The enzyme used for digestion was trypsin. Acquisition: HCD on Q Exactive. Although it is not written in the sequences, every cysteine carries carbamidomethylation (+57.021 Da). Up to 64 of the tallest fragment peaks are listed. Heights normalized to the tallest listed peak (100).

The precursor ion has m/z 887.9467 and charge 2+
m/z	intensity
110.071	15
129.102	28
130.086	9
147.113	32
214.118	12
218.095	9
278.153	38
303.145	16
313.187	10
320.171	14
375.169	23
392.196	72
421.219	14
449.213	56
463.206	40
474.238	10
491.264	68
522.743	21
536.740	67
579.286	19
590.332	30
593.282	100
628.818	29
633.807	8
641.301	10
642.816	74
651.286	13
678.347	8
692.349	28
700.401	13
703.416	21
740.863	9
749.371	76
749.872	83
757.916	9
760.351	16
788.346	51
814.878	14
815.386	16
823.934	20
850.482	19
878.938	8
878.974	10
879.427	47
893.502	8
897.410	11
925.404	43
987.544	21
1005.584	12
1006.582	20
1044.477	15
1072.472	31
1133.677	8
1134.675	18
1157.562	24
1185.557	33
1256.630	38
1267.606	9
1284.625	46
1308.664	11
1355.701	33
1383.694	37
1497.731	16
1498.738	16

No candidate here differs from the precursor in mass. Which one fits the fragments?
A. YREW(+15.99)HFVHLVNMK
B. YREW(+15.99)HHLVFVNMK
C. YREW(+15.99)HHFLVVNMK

The answer is C.

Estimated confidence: good, 90%
Matched peaks:
* 593.282 = b8++
* 749.872 = b11++ iso1
* 749.371 = b11++
* 642.816 = b9++
* 392.196 = y3
* 491.264 = y4
* 536.740 = b7++
* 449.213 = b3
* 788.346 = b5
* 879.427 = parent-NH3++
* 1284.625 = b9
* 925.404 = b6
* 463.206 = b6++
* 1256.630 = a9
* 278.153 = y2
* 1383.694 = b10
* 1185.557 = b8
* 1355.701 = a10
* 147.113 = y1
* 1072.472 = b7
* 590.332 = y5
* 692.349 = b10++
* 129.102 = y1-H2O
* 1157.562 = a8
* 375.169 = y3-NH3
* 703.416 = y6
* 987.544 = y8
* 850.482 = y7
* 760.351 = a5
* 1498.738 = b11 iso1
* 1497.731 = b11
* 303.145 = b2-NH3
* 110.071 = imm(H)
* 1044.477 = a7
* 320.171 = b2
* 421.219 = a3
* 651.286 = b4
* 214.118 = VN internal
* 897.410 = a6
* 313.187 = VVN internal
* 474.238 = y4-NH3
* 130.086 = y1-NH3
* 1267.606 = b9-NH3
* 740.863 = b11-NH3++
* 878.938 = parent-H2O++
* 633.807 = b9-H2O++